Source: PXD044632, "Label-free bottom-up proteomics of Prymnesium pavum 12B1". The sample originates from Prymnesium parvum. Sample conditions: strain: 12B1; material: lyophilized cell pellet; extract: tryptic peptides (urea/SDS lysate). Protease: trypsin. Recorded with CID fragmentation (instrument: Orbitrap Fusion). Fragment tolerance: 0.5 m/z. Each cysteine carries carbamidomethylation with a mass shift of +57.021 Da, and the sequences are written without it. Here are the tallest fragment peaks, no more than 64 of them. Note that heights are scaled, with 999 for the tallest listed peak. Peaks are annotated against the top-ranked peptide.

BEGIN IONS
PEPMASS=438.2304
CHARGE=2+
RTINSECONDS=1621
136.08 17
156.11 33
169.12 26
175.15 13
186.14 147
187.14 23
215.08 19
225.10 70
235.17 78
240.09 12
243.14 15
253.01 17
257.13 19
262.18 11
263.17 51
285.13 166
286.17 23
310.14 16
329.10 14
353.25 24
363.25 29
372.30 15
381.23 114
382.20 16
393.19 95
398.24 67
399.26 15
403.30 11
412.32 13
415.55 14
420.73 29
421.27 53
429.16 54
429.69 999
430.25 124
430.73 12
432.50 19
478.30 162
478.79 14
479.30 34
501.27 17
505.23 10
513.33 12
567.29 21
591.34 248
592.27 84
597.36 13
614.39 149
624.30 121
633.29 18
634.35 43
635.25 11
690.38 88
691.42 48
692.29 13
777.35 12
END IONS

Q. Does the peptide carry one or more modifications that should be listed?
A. No modification to report.

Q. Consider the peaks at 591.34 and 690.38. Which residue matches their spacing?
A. The residue matching the gap of 99.04 is valine (V), residue mass 99.07.

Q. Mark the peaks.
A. 363.25 is y3 +TSR, 478.30 is y4 +D, 591.34 is y5 +L, 690.38 is y6 +V, 186.14 is b2 +AN, 285.13 is b3 +V, 398.24 is b4 +L, 614.39 is b6 +DT, 169.12 is b2-NH3, 381.23 is b4-NH3, 429.69 is parent-H2O^2, 382.20 is b4-NH3 13C, 399.26 is b4 13C, 592.27 is y5 13C, 691.42 is y6 13C

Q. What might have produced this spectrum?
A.
1) ANVLDTSR [0.99]

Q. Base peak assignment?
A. The peak at m/z 429.69 belongs to parent-H2O^2, i.e. the whole peptide after loss of water.

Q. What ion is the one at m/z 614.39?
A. m/z 614.39 corresponds to b6, i.e. the first 6 residues (ANVLDT), charge 1+.